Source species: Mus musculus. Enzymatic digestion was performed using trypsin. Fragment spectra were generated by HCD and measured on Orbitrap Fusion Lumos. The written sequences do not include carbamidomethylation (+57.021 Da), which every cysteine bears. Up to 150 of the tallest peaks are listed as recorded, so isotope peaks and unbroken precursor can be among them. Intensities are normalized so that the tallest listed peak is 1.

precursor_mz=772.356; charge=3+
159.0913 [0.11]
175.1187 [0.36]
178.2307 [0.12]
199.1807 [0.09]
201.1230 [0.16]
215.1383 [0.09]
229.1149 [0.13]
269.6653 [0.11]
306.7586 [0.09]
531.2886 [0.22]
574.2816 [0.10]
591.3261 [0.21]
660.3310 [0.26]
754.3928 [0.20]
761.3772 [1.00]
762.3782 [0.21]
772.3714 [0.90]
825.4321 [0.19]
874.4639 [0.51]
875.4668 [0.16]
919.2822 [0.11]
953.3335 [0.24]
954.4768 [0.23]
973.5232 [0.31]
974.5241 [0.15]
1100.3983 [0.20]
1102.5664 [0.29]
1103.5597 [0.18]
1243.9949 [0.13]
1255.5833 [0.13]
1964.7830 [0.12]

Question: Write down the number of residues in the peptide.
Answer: Residue count: 19.

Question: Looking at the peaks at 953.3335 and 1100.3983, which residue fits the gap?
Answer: The residue matching the gap of 147.0648 is phenylalanine (F), residue mass 147.0684.

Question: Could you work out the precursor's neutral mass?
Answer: (m/z − 1.00728) × 3 = 2314.046 Da.

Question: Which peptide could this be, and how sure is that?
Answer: NGDENYMEFLEVLTEQLDR, probability 0.99

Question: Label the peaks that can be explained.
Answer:
y1: 175.1187
LT internal: 215.1383
y4: 531.2886
y5: 660.3310
y6: 761.3772
y6 13C: 762.3782
y7: 874.4639
y7 13C: 875.4668
b8: 953.3335
y8: 973.5232
y8 13C: 974.5241
b9: 1100.3983
y9: 1102.5664
Likely interfering peptide: FKPFTVEIVDSVEAYATMLR (3+, m/z 772.74): y5 591.3261, y6 754.3928, y7 825.4321, y8 954.4768